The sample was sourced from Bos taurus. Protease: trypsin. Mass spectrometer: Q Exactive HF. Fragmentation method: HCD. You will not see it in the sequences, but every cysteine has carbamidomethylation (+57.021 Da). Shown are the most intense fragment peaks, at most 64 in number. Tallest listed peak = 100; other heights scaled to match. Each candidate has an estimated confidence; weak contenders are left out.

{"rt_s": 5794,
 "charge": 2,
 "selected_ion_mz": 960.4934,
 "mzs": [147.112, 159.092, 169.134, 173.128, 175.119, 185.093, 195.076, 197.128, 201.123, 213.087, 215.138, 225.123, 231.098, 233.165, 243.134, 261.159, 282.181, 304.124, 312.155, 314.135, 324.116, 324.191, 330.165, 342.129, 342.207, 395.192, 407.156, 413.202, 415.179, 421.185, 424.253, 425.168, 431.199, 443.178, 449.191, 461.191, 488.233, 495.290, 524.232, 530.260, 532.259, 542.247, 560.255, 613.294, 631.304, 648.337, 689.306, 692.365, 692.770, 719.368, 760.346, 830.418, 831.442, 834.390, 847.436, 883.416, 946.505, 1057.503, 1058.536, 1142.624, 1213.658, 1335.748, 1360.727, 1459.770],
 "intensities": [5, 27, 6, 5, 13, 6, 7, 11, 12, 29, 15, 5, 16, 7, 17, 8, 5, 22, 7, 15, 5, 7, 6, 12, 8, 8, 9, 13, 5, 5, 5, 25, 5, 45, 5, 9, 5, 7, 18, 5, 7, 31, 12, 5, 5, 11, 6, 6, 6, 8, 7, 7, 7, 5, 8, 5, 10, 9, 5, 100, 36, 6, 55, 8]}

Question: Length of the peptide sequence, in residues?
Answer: Its length is 18 residues.

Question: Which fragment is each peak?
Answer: 147.112: y1; 648.337: y6; 719.368: y7; 847.436: y8; 946.505: y9; 1142.624: y11; 1213.658: y12; 1360.727: y13; 1459.770: y14; 231.098: b2; 461.191: b4; 560.255: b5; 631.304: y6-NH3; 830.418: y8-NH3; 213.087: b2-H2O; 342.129: b3-H2O; 443.178: b4-H2O; 542.247: b5-H2O; 689.306: b6-H2O; 760.346: b7-H2O; 532.259: a5; 169.134: int(PV-CO); 173.128: int(TV-CO); 197.128: int(PV); 201.123: int(TV); 312.155: int(ETV-H2O); 330.165: int(ETV); 424.253: int(PVVQ); 495.290: int(PVVQA)

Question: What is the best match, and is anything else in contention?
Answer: ETETVFAPVVQAGMEALK, 99%

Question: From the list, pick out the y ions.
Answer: y1, y6, y7, y8, y9, y11, y12, y13 and y14.

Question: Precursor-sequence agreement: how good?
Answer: Expected m/z 960.4928; deviation +0.6 ppm.

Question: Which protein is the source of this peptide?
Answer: SEC24 homolog C, COPII coat complex component (SEC24C, E1BIU0), residues 637 to 654.

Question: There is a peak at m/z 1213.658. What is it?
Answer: The peak at m/z 1213.658 is the ion y12, which here means the last 12 residues (APVVQAGMEALK), charge 1+.